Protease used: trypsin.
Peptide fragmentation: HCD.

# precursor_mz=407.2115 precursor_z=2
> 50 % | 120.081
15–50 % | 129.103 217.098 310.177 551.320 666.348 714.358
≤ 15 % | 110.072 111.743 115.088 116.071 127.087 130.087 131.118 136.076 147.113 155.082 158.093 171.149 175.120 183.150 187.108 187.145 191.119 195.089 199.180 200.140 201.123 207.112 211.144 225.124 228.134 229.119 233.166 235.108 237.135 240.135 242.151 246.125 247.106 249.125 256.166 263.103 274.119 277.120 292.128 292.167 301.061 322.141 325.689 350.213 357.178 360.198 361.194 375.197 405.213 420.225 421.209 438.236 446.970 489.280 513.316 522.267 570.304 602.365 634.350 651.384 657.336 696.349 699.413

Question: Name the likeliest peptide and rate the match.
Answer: FDLQYK
Conf.: 0.99
Other candidates: none

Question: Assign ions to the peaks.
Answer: {"120.081": "immonium F", "129.103": "y1-H2O", "130.087": "y1-NH3", "136.076": "immonium Y", "147.113": "y1", "201.123": "int. DL-CO", "229.119": "int. DL", "235.108": "a2", "242.151": "int. LQ", "263.103": "b2", "292.128": "int. QY", "292.167": "y2-H2O", "310.177": "y2", "357.178": "int. DLQ", "405.213": "int. LQY", "420.225": "y3-H2O", "421.209": "y3-NH3", "438.236": "y3", "551.320": "y4", "666.348": "y5"}

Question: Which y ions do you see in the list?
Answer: y1, y2, y3, y4 and y5.

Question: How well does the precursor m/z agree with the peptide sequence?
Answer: With a calculated m/z of 407.2107, the error comes to +2.0 ppm.

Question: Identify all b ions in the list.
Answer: b2.